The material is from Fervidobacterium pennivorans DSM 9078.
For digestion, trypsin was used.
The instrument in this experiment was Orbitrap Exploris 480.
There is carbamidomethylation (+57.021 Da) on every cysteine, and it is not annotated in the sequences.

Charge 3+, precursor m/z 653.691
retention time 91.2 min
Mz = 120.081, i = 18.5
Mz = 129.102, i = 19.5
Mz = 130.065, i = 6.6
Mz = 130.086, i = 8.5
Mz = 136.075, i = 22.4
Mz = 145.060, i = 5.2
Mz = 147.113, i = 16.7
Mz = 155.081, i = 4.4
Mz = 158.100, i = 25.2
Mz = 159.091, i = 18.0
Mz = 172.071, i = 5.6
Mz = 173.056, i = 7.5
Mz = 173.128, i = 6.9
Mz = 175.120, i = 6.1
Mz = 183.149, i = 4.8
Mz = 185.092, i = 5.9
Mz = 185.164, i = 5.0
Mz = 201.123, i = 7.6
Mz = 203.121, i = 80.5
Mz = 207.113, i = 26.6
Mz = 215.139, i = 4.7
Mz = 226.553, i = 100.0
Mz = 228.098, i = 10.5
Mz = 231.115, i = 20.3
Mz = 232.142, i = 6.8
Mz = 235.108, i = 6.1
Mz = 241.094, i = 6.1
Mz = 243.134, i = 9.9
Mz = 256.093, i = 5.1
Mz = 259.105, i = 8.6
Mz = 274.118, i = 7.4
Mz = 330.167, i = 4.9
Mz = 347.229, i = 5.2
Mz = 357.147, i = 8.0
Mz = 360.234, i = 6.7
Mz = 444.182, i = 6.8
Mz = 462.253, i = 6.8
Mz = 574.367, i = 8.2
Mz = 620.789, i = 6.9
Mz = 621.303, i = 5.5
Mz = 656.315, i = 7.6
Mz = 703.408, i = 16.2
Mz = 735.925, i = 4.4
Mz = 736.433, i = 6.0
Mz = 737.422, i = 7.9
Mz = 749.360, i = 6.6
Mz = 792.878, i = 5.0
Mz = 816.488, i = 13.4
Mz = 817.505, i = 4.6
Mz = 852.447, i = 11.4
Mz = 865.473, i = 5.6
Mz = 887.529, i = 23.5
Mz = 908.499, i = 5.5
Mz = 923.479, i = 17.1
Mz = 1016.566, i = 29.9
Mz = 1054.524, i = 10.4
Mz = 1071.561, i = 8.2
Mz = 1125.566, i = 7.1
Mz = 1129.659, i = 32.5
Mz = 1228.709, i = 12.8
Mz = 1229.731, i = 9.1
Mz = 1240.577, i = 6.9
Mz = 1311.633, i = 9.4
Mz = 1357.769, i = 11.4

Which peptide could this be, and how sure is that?
MVGNSLEVLEAIETLKGR
Confidence in the match: 99%

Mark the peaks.
y1 175.120, y2 232.142, y3 360.234, y5 574.367, y6 703.408, y7 816.488, y8 887.529, y9 1016.566, y10 1129.659, y11 1228.709, y12 1357.769, y13^2 735.925, b2 231.115, b10-H2O 1054.524, b11-H2O 1125.566, a2 203.121, GNS-H2O internal 241.094, GNS internal 259.105, SLE internal 330.167, y13^2 13C 736.433